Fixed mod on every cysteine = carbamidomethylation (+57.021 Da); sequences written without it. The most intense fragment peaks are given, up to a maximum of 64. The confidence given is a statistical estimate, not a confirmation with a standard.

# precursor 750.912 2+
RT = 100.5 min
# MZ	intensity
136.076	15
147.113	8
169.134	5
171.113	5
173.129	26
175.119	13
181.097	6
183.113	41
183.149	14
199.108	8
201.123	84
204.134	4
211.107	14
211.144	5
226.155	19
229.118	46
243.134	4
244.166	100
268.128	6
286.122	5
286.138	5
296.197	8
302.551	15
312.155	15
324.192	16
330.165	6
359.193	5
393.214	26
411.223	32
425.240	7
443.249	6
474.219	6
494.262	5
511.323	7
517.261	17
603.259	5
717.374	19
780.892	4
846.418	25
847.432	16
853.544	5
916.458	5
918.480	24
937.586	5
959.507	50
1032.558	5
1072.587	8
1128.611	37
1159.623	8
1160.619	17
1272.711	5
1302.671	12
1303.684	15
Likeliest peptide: EVLSILESLSADPK
Posterior probability: 99%
Modifications: none
Molecular formula: C66H113N15O24
Theoretical neutral mass: 1499.8083 Da
Backbone bonds with an ion: 10 of 13
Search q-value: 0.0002
Precursor neutral mass: 1499.809 Da
Fragment ions: y1+ = 147.113; a2+ = 201.123; b2-H2O+ = 211.107; y2-H2O+ = 226.155; b2+ = 229.118; LE internal = 243.134; y2+ = 244.166; LES-H2O internal = 312.155; b3-H2O+ = 324.192; LES internal = 330.165; y3+ = 359.193; b4-H2O+ = 411.223; SILE internal = 443.249; y5+ = 517.261; y7+ = 717.374; y8+ = 846.418; y9+ = 959.507; y10+ = 1072.587; y11+ = 1159.623; y12+ = 1272.711

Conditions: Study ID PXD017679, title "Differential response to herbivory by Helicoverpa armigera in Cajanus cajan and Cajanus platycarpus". The analysed material came from Cajanus cajan. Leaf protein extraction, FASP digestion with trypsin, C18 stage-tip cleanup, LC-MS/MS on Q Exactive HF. The proteins underwent trypsin digestion. The mass spectrometer was Q Exactive HF.